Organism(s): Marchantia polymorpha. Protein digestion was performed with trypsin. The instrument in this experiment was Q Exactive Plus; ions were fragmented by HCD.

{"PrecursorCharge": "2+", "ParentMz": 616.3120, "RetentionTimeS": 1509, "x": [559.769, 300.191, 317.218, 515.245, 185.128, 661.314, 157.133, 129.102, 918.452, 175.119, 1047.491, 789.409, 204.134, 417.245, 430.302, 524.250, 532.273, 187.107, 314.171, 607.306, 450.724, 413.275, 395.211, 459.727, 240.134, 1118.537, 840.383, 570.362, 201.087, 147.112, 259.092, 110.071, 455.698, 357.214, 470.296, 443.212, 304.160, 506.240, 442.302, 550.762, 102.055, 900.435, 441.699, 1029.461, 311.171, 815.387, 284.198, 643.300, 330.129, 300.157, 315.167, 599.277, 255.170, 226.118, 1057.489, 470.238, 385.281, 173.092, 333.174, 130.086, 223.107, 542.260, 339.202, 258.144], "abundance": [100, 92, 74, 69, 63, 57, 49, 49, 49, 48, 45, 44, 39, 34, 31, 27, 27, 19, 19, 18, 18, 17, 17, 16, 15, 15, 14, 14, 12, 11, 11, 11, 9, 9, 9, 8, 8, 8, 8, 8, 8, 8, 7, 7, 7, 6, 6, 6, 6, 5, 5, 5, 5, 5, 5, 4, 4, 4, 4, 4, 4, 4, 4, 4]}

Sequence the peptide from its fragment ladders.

A neutral mass of 1230.609 Da follows from the precursor at m/z 616.3120 with charge 2+.

y series (read from the C-terminus; start 19.018, water plus a proton):
y1 175.119: +156.101 = R
y2 304.160: +129.041 = E
y3 417.245: +113.085 = L/I
y4 532.273: +115.028 = D
y5 661.314: +129.041 = E
y6 789.409: +128.095 = K
y7 918.452: +129.043 = E
y8 1047.491: +129.039 = E
y9 1118.537: +71.046 = A
Whole peptide (MH+) minus the last y ion: 113.08 = L/I

Series: b; read from: N-terminus; start: a proton (1.007):
b2 185.128: +184.121 = a gap consistent with A + L/I
b3 314.171: +129.043 = E
b4 443.212: +129.041 = E

With a calculated mass of 1230.609 Da, LAEEKEDLER is the matched peptide. The mass differences alone cannot distinguish L from I.

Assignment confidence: confident
Labelled peaks: E immonium at 102.055; a2 at 157.133; internal AE-CO at 173.092; y1 at 175.119; b2 at 185.128; internal AE at 201.087; internal EK-H2O at 240.134; internal EK at 258.144; internal EE at 259.092; y2 at 304.160; b3 at 314.171; internal AEE at 330.129; y6²⁺ at 395.211; y3 at 417.245; b4 at 443.212; y7-H2O²⁺ at 450.724; y7²⁺ at 459.727; y4-NH3 at 515.245; y8²⁺ at 524.250; y4 at 532.273; y9-H2O²⁺ at 550.762; y9²⁺ at 559.769; p-H2O²⁺ at 607.306; y5-H2O at 643.300; y5 at 661.314; y6 at 789.409; y7-H2O at 900.435; y7 at 918.452; y8 at 1047.491; y9 at 1118.537